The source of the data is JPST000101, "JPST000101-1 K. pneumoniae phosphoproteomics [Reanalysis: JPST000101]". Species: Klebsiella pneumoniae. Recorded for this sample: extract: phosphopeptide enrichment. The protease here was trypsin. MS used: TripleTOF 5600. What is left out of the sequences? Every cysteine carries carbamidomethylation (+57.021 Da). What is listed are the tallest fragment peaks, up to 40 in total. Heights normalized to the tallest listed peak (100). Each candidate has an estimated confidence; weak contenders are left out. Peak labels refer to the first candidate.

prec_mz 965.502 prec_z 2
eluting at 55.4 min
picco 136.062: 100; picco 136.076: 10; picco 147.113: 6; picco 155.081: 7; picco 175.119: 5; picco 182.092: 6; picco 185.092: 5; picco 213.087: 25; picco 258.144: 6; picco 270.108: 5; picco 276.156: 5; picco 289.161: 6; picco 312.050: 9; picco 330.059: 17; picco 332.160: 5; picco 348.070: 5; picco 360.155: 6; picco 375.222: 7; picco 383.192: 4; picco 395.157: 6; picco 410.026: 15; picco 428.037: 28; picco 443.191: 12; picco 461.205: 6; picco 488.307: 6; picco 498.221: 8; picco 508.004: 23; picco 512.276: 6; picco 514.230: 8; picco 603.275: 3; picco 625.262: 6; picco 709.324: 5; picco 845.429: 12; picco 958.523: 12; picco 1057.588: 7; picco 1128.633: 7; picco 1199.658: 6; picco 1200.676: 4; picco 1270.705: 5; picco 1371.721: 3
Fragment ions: [(147.11, "y1 +K"), (276.16, "y2 +E"), (375.22, "y3 +V"), (488.31, "y4 +I"), (845.43, "y8"), (958.52, "y9 +L"), (1057.59, "y10 +V"), (1128.63, "y11 +A"), (1199.66, "y12 +A"), (1270.71, "y13 +A"), (1371.72, "y14 +T"), (258.14, "y2-H2O"), (182.09, "b2-H2O"), (395.16, "b4-NH3"), (360.16, "int PDF"), (461.21, "int PDFT"), (603.28, "int PDFTAA")]
First choice: QAPDFTAAAVLGNGEIVEK, 99%
Matched intensity: 25%; Neutral mass: 1928.989 Da; Residues whose order the peaks leave open: Q1-F5, G12-E15